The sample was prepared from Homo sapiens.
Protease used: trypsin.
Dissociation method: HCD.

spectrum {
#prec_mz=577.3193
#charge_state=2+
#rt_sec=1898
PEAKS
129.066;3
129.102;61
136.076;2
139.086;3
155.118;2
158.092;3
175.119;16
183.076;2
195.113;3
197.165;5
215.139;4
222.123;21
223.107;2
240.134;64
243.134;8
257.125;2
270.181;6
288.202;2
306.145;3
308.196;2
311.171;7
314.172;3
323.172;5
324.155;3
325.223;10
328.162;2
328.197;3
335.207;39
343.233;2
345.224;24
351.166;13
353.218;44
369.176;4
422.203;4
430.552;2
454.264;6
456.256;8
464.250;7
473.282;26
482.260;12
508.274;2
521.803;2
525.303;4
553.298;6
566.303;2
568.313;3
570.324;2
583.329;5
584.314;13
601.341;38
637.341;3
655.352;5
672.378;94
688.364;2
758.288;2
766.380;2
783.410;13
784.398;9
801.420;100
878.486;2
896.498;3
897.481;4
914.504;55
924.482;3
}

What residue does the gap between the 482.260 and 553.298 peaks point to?
The residue matching the gap of 71.038 is alanine (A), residue mass 71.037.

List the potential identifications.
(-17.03)-QKLEAQQGLR
Chance of being right: 99%

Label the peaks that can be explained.
158.09 (y1-NH3) | 175.12 (y1) | 215.14 (int. LE-CO) | 222.12 (b2-H2O) | 223.11 (b2-NH3) | 240.13 (b2) | 243.13 (int. LE) | 257.13 (int. QQ) | 288.20 (y2) | 314.17 (int. LEA) | 325.22 (a3) | 328.16 (int. AQQ) | 328.20 (y3-NH3) | 335.21 (b3-H2O) | 345.22 (y3) | 353.22 (b3) | 454.26 (a4) | 456.26 (y4-NH3) | 464.25 (b4-H2O) | 473.28 (y4) | 482.26 (b4) | 521.80 (y9 2+) | 525.30 (a5) | 553.30 (b5) | 568.31 (precursor-H2O 2+) | 584.31 (y5-NH3) | 601.34 (y5) | 655.35 (y6-NH3) | 672.38 (y6) | 783.41 (y7-H2O) | 784.40 (y7-NH3) | 801.42 (y7) | 896.50 (y8-H2O) | 897.48 (y8-NH3) | 914.50 (y8)

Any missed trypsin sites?
1, located after K2.

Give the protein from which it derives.
Plasmalemma vesicle-associated protein (PLVAP, Q9BX97), residues 307 to 316.